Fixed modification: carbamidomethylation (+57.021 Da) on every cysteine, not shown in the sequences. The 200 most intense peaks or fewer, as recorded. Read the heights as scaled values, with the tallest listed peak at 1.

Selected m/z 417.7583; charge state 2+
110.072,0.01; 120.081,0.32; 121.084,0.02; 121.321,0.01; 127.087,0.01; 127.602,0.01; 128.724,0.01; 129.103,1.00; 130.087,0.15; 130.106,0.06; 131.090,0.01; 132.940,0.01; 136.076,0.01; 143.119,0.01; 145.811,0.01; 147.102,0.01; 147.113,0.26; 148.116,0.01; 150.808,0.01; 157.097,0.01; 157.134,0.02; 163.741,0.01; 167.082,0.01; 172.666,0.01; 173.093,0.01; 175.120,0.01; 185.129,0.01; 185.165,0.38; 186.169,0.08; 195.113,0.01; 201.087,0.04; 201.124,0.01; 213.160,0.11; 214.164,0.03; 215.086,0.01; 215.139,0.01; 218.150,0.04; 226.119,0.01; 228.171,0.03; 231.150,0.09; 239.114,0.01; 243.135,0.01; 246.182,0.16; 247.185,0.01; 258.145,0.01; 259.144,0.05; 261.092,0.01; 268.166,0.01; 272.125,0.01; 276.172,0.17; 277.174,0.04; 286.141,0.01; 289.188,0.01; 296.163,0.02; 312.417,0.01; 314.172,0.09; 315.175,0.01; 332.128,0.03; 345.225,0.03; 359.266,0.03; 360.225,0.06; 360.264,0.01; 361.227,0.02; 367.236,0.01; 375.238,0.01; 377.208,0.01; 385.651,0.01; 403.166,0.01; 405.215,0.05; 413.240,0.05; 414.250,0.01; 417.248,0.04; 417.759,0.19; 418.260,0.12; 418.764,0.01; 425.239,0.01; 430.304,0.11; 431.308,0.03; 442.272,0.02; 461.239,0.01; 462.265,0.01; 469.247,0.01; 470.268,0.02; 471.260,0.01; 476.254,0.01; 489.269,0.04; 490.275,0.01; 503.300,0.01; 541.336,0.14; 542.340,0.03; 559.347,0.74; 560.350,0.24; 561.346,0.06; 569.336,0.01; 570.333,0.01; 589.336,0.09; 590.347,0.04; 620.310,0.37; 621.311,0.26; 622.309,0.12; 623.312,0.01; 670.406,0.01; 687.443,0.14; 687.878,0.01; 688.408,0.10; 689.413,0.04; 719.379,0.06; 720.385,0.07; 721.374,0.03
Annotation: 147.113 y1 | 246.182 y2 | 359.266 y3 | 430.304 y4 | 559.347 y5 | 687.443 y6 | 276.172 b2 | 405.215 b3 | 476.254 b4 | 589.336 b5 | 688.408 b6 | 129.103 y1-H2O | 130.087 y1-NH3 | 228.171 y2-H2O | 541.336 y5-H2O | 259.144 b2-NH3 | 417.759 prec^2+ | 157.134 int(AI-CO) | 173.093 int(EA-CO) | 185.129 int(AI) | 201.087 int(EA) | 258.145 int(KE) | 296.163 int(EAI-H2O) | 314.172 int(EAI) | 413.240 int(EAIV) | 120.081 imm(F) | 121.084 imm(F) isotope | 130.106 y1-H2O isotope | 131.090 y1-NH3 isotope | 148.116 y1 isotope | 247.185 y2 isotope | 277.174 b2 isotope | 315.175 int(EAI) isotope | 418.260 prec^2+ isotope | 418.764 prec^2+ 2nd isotope | 431.308 y4 isotope | 542.340 y5-H2O isotope | 560.350 y5 isotope | 689.413 b6 isotope
Assignment: FKEAIVK
Reliability: 0.99
Modified residues: none
Formula: C40H67N9O10
Calculated mass: 833.5011 Da
Mass error: +1.1 ppm
Share of listed intensity explained: 66%
Cleavages seen: 6 of 6
Protein match: TBC1 domain family member 9 (TBC1D9, Q6ZT07)
Residues: 141-147
Protein's organism: Homo sapiens
Measured neutral mass: 833.502 Da
Residues the ladder does not order: none
Likely co-fragmented peptide: IVMEAAAK (2+), giving 213.160 b2 | 218.150 y2 | 289.188 y3 | 360.225 y4 | 489.269 y5 | 620.310 y6 | 719.379 y7

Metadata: The sample was prepared from Homo sapiens. Cleaved with trypsin. Fragmentation mode: HCD.